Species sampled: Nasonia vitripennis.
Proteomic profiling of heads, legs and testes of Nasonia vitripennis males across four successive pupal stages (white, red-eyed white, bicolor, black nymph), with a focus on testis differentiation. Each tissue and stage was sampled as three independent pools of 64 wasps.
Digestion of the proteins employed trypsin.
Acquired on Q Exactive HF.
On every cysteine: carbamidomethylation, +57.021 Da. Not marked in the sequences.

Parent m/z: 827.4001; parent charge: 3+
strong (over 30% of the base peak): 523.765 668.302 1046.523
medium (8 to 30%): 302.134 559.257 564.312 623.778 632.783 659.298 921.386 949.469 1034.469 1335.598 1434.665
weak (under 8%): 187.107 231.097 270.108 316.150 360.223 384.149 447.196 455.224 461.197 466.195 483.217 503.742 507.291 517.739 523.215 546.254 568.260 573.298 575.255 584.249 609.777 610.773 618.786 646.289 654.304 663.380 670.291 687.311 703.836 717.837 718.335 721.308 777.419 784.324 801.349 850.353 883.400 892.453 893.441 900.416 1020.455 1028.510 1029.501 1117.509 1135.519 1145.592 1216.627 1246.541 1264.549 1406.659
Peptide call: SVEMHHEALTEAVPGDNVGFNVK (confident, 99%)
Modified residues: none | Molecular formula: C107H166N30O36S | Calculated monoisotopic mass: 2479.1802 Da | Measured neutral mass: 2479.178 Da | Stretches of unproven order: S1-V2, M4-H5, N21-K23
Assigned peaks: 360.223 [y3], 507.291 [y4], 564.312 [y5], 663.380 [y6], 777.419 [y7], 892.453 [y8], 949.469 [y9], 1046.523 [y10], 523.765 [y10++], 1145.592 [y11], 573.298 [y11++], 1216.627 [y12], 187.107 [b2], 316.150 [b3], 584.249 [b5], 721.308 [b6], 850.353 [b7], 921.386 [b8], 461.197 [b8++], 1034.469 [b9], 517.739 [b9++], 1135.519 [b10], 568.260 [b10++], 1264.549 [b11], 632.783 [b11++], 1335.598 [b12], 668.302 [b12++], 1434.665 [b13], 717.837 [b13++], 1028.510 [y10-H2O], 1029.501 [y10-NH3], 1117.509 [b10-H2O], 559.257 [b10-H2O++], 1246.541 [b11-H2O], 623.778 [b11-H2O++], 659.298 [b12-H2O++], 231.097 [internal TE], 270.108 [internal PGD], 302.134 [internal TEA], 384.149 [internal PGDN], 483.217 [internal PGDNV], 718.335 [b13++ M+1]